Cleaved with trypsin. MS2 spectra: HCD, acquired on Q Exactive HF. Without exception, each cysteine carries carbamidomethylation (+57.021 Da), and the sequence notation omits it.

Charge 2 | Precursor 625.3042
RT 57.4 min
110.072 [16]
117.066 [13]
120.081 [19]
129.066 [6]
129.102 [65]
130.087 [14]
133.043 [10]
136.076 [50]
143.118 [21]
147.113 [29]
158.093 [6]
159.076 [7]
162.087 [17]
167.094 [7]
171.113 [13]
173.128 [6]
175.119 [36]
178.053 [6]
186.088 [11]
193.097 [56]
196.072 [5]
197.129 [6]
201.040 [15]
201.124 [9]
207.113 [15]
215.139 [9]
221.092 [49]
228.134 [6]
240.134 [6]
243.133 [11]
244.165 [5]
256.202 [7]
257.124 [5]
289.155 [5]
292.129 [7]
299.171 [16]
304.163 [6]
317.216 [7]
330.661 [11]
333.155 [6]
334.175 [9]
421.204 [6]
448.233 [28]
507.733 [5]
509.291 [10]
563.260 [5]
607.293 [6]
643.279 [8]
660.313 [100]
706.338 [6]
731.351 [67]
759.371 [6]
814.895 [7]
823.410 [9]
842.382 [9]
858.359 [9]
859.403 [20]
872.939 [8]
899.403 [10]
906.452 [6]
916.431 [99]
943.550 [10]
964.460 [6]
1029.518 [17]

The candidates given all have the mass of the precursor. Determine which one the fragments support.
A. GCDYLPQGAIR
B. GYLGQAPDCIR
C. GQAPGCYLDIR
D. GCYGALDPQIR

Candidate B. b and y ion matches: 1 for A, 11 for B, 3 for C and 1 for D.

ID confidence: confident
What each peak is:
  175.119 y1+
  448.233 y3+
  563.260 y4+
  660.313 y5+
  330.661 y5++
  731.351 y6+
  859.403 y7+
  916.431 y8+
  1029.518 y9+
  221.092 b2+
  334.175 b3+
  158.093 y1-NH3+
  842.382 y7-NH3+
  421.204 y7-H2O++
  899.403 y8-NH3+
  193.097 a2+
  143.118 internal LG-CO
  171.113 internal LG
  186.088 internal GQ
  257.124 internal GQA
  299.171 internal LGQ
  133.043 immonium C(cam)
  136.076 immonium Y